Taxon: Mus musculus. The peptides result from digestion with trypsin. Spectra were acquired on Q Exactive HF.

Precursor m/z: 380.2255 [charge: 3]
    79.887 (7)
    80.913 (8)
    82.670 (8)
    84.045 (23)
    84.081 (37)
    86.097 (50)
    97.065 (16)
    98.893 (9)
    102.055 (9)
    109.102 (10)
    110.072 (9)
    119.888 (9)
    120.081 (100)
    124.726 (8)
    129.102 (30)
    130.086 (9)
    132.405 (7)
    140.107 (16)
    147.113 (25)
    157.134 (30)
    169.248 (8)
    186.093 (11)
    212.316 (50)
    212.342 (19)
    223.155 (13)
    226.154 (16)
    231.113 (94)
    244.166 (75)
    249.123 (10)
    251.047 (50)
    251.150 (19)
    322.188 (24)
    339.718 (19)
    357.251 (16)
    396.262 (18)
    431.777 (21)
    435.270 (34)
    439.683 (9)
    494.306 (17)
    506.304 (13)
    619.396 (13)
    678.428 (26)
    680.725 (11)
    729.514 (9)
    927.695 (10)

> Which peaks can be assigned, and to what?
y1+ at 147.11, y2+ at 244.17, y3+ at 357.25, y4+ at 494.31, y5+ at 678.43, y5++ at 339.72, y6++ at 396.26, y7++ at 431.78, y1-H2O+ at 129.10, y1-NH3+ at 130.09, y2-H2O+ at 226.15, a1+ at 102.06, a2+ at 249.12, LK(+56.03)H internal at 435.27, Imm-E-H2O at 84.05, Imm-K-NH3 at 84.08, Imm-L/I at 86.10, Imm-H at 110.07, Imm-F at 120.08

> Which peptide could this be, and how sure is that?
1) EFALK(+56.03)HLPK, 90%

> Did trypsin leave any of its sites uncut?
No site was missed.

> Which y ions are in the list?
y1, y2, y3, y4, y5, y6 and y7.